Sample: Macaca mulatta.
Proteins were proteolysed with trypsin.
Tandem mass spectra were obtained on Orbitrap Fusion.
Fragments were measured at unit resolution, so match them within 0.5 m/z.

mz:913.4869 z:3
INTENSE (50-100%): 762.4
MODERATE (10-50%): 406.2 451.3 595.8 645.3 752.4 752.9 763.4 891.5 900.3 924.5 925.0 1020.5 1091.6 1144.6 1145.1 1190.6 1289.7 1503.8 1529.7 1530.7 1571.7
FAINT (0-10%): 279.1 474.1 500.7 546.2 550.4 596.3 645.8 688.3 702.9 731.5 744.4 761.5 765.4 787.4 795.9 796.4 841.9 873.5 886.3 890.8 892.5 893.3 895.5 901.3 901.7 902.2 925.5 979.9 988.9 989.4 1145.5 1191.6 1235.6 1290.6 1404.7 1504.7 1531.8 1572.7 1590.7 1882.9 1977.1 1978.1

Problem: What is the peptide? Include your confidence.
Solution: {"(+304.21)-TPEVTC(+57.02)VVVDVSQEEPDVK(+304.21)": "99%"}

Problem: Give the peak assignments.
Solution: 406.2 = b1; 451.3 = y1; 546.2 = b7++; 550.4 = y2; 595.8 = b8++; 645.3 = b9++; 702.9 = b10++; 731.5 = b4; 744.4 = y4-H2O; 752.4 = b11++; 762.4 = y4; 763.4 = y4 isotope; 795.9 = b12++; 873.5 = y5-H2O; 891.5 = y5; 892.5 = y5 isotope; 924.5 = b14++; 979.9 = b15-H2O++; 988.9 = b15++; 1020.5 = y6; 1091.6 = b7; 1144.6 = b18++; 1190.6 = b8; 1191.6 = b8 isotope; 1235.6 = y8; 1289.7 = b9; 1290.6 = b9 isotope; 1404.7 = b10; 1503.8 = b11; 1504.7 = b11 isotope; 1590.7 = b12; 1977.1 = b15; 1978.1 = b15 isotope

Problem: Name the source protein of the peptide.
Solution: Ig-like domain-containing protein (F7HL06), residues 173 to 191; number of other genes with the same peptide: 4.